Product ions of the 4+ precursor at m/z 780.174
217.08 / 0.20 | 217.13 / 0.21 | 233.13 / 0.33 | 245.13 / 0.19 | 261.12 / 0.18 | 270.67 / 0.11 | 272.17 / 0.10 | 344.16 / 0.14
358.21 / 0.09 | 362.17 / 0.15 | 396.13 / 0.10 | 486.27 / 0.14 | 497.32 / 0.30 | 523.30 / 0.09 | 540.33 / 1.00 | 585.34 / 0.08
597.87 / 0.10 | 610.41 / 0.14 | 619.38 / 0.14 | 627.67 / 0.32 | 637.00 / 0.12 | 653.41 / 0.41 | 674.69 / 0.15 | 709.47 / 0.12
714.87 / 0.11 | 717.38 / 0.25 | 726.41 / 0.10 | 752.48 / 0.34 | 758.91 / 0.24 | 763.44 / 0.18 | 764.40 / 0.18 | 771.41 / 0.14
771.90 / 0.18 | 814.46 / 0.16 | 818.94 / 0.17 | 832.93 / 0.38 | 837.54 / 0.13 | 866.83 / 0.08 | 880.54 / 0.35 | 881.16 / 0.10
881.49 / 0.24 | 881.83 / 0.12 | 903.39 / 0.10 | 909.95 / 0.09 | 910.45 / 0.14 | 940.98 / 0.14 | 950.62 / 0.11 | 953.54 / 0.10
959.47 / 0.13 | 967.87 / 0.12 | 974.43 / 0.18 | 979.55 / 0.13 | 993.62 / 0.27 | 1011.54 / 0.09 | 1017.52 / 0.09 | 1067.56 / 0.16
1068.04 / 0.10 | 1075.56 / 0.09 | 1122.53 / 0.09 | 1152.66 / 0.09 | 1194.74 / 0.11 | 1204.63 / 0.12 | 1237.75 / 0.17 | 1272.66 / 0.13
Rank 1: TDPYTVHGVFERIEVHPFLQVLPK(carb)PR [40%]
Observed mass: 3116.667 Da
Fragment matches: {"b2": 217.08, "y4++": 270.67, "y2": 272.17, "int. PYT-H2O": 344.16, "int. PFL": 358.21, "int. PYT": 362.17, "int. PFLQ": 486.27, "y8++": 497.32, "y4-NH3": 523.30, "y4": 540.33, "int. PFLQV": 585.34, "y10++": 619.38, "y5": 653.41, "y6": 752.48, "y20+++": 814.46, "y7": 880.54, "y22+++": 881.16, "b16++": 940.98, "y24+++": 967.87, "y8": 993.62, "y19++": 1152.66, "y10": 1237.75}

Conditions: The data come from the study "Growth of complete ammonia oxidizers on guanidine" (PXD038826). organism=Candidatus Nitrospira inopinata. Protein digestion was performed with trypsin. How were the spectra acquired? On Q Exactive HF, using HCD.